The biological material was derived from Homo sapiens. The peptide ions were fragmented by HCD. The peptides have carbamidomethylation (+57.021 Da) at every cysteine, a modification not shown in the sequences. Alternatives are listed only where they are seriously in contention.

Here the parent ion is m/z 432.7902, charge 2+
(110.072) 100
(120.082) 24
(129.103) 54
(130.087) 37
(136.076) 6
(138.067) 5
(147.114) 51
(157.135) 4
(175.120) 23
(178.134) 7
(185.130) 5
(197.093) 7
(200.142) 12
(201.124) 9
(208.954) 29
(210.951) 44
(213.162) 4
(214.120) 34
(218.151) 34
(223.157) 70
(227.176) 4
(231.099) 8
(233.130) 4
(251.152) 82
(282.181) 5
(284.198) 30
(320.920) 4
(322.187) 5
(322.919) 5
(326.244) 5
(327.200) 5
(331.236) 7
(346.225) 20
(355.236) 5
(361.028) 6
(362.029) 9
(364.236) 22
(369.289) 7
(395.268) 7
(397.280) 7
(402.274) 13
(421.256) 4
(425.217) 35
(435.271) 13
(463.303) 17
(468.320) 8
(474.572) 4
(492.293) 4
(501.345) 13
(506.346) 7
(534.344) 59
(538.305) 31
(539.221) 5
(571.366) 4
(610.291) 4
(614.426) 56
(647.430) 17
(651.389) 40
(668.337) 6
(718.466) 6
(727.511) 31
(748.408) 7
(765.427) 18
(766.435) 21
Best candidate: HLLVALAK
Reliability: very strong, 99%
Also possible: none
Molecular formula: C41H73N11O9; Calculated monoisotopic mass: 863.5593 Da; Matched intensity: 63%; Cleavages seen: 7 of 7; Source protein: Gamma-parvin (PARVG, Q9HBI0); Taxon: Homo sapiens; Observed mass: 863.566 Da
Interpreted peaks:
(110.072) 100 = immonium H
(120.082) 24 = none
(129.103) 54 = y1-H2O
(130.087) 37 = y1-NH3
(136.076) 6 = none
(138.067) 5 = none
(147.114) 51 = y1
(157.135) 4 = internal AL-CO
(175.120) 23 = none
(178.134) 7 = none
(185.130) 5 = internal AL
(197.093) 7 = none
(200.142) 12 = y2-H2O
(201.124) 9 = y2-NH3
(208.954) 29 = none
(210.951) 44 = none
(213.162) 4 = internal LV
(214.120) 34 = none
(218.151) 34 = y2
(223.157) 70 = a2
(227.176) 4 = internal LL
(231.099) 8 = none
(233.130) 4 = none
(251.152) 82 = b2
(282.181) 5 = none
(284.198) 30 = internal LVA
(320.920) 4 = none
(322.187) 5 = none
(322.919) 5 = none
(326.244) 5 = internal LLV
(327.200) 5 = none
(331.236) 7 = y3
(346.225) 20 = b3-H2O
(355.236) 5 = internal VALA
(361.028) 6 = none
(362.029) 9 = none
(364.236) 22 = b3
(369.289) 7 = none
(395.268) 7 = none
(397.280) 7 = none
(402.274) 13 = y4
(421.256) 4 = none
(425.217) 35 = none
(435.271) 13 = none
(463.303) 17 = b4
(468.320) 8 = none
(474.572) 4 = none
(492.293) 4 = none
(501.345) 13 = y5
(506.346) 7 = a5
(534.344) 59 = b5
(538.305) 31 = none
(539.221) 5 = none
(571.366) 4 = none
(610.291) 4 = none
(614.426) 56 = y6
(647.430) 17 = b6
(651.389) 40 = none
(668.337) 6 = none
(718.466) 6 = b7
(727.511) 31 = y7
(748.408) 7 = none
(765.427) 18 = none
(766.435) 21 = none